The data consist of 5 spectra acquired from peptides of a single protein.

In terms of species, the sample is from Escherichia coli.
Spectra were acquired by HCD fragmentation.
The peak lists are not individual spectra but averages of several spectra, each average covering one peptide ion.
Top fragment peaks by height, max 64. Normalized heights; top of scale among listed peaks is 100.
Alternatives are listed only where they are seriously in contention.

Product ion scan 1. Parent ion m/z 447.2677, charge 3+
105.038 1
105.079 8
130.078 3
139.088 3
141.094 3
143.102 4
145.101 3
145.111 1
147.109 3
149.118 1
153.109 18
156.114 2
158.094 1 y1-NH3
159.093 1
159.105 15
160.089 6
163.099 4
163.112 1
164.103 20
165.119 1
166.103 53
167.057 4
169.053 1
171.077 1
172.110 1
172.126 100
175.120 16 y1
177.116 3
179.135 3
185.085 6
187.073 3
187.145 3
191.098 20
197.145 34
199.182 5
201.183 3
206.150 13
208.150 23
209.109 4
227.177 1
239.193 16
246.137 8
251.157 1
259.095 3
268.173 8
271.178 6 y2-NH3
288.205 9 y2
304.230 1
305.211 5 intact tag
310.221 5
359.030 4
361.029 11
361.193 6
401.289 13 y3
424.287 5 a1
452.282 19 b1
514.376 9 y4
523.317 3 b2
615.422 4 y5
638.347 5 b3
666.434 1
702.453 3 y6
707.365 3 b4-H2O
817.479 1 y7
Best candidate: [+304.2054]-FADSTLIIR (prob. 0.99)

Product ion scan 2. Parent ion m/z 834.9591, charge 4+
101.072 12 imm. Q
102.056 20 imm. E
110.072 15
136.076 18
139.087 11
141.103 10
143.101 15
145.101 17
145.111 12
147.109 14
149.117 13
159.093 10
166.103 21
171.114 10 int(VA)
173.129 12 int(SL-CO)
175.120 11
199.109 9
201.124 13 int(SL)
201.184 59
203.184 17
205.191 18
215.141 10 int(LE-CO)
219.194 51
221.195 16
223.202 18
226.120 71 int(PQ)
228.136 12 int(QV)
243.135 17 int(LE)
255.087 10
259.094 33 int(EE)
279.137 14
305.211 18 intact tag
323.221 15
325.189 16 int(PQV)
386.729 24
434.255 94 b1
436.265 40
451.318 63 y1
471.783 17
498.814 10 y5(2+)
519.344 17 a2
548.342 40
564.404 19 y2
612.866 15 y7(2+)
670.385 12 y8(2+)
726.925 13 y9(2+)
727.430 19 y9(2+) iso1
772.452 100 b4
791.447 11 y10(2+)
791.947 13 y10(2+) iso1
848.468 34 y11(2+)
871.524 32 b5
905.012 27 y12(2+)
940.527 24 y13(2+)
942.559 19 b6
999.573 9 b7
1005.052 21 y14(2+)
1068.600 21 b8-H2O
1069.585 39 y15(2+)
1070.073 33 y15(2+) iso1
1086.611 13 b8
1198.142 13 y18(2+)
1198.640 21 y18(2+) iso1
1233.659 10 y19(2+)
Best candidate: [+304.2054]-EIPQVAGSLEEALNELDLDREFLK[+304.2054] (prob. 0.99)

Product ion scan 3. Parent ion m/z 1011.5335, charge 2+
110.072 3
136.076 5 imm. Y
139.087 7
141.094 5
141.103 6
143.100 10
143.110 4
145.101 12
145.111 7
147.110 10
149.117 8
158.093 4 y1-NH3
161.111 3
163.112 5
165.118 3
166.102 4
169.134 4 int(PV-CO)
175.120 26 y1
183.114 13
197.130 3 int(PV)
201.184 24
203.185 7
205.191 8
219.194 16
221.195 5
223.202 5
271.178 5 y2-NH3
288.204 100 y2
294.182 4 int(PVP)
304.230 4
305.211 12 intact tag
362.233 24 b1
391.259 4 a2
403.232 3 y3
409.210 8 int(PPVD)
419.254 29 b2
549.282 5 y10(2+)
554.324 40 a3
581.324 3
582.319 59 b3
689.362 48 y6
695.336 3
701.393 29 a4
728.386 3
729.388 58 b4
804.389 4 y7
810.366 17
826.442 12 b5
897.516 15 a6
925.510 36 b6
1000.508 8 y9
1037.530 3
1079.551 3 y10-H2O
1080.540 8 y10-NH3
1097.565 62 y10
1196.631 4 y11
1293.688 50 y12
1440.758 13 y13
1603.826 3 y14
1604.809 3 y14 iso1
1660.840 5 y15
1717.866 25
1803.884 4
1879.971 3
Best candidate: [+304.2054]-GGYFPVPPVDSAQDIR (prob. 0.99)

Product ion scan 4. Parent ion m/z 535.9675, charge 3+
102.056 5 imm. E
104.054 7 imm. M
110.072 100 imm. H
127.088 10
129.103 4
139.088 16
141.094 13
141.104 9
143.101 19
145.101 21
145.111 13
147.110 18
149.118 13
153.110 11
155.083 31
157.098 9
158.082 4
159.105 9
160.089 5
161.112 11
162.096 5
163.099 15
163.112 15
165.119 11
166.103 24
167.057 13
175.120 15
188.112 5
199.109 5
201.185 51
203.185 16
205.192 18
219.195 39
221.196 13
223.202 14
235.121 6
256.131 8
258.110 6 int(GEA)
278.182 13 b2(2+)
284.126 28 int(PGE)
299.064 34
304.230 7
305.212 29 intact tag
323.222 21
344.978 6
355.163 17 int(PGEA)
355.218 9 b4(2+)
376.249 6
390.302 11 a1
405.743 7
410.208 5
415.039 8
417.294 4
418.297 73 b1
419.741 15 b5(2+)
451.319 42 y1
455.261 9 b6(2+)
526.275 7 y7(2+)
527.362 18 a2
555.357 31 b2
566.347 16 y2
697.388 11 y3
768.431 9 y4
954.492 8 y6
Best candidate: [+304.2054]-IHPGEAMDK[+304.2054] (prob. 0.99)

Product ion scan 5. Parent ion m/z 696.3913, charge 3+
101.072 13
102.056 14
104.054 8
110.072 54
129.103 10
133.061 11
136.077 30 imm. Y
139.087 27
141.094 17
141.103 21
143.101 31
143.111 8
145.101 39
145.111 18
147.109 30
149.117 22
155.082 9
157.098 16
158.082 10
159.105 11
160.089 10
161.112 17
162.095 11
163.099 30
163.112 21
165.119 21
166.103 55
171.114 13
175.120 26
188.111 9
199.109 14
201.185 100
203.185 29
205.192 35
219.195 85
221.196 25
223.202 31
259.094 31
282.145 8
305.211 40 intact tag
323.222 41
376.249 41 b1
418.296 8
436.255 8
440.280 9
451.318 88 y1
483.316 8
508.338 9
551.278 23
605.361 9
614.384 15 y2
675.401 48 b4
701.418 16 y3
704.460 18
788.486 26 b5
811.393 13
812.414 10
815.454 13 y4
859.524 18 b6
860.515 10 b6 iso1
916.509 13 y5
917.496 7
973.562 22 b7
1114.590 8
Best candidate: [+304.2054]-AIN[+0.9840]ALANPTTNSYK[+304.2054] (prob. 0.99)

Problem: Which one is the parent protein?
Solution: Glutamine synthetase (glnA, P0A9C5).

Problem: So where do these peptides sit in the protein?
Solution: FADSTLIIR (81-89), GGYFPVPPVDSAQDIR (178-193), AINALANPTTNSYK (308-321), IHPGEAMDK (387-395), EIPQVAGSLEEALNELDLDREFLK (407-430).

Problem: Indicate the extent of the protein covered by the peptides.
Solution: 72 of 469 amino acid residues (15%).